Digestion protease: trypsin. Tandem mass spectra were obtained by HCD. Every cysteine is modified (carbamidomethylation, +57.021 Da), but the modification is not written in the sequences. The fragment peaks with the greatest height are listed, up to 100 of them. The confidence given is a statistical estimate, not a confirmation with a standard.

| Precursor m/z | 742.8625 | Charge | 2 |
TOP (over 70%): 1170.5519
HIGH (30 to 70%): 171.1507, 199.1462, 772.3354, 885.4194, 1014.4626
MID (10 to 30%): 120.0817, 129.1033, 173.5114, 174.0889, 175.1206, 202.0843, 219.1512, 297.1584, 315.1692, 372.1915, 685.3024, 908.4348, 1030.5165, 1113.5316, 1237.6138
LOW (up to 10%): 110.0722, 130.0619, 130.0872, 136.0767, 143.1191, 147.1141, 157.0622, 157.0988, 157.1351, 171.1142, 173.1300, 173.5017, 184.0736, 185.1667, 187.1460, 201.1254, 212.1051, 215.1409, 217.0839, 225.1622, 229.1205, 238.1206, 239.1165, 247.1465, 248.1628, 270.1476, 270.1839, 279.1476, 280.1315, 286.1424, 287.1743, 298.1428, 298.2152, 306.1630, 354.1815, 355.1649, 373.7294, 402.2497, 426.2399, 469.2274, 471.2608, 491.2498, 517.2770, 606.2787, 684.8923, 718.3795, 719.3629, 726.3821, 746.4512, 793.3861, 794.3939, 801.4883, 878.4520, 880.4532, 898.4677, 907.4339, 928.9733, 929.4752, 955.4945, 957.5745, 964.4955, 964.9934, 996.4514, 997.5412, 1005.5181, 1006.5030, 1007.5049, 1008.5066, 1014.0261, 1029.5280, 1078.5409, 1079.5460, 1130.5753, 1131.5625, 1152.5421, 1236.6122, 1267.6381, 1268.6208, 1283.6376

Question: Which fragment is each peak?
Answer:
175.1206 y1
306.1630 y2
469.2274 y3
685.3024 y5
772.3354 y6
885.4194 y7
1014.4626 y8
1113.5316 y9
1170.5519 y10
1283.6376 y11
202.0843 b2
315.1692 b3
372.1915 b4
471.2608 b5
996.4514 y8-H2O
1152.5421 y10-H2O
184.0736 b2-H2O
297.1584 b3-H2O
298.1428 b3-NH3
354.1815 b4-H2O
355.1649 b4-NH3
174.0889 a2
287.1743 a3
129.1033 internal GV-CO
143.1191 internal IG-CO
157.0988 internal GV
171.1142 internal IG
173.1300 internal SI-CO
201.1254 internal SI
217.0839 internal SE
229.1205 internal VE
270.1839 internal IGV
286.1424 internal GVE
136.0767 imm(Y)

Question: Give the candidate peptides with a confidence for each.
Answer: {"NSIGVELSSEYMR": "99%"}

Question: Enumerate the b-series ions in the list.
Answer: b2, b3, b4 and b5.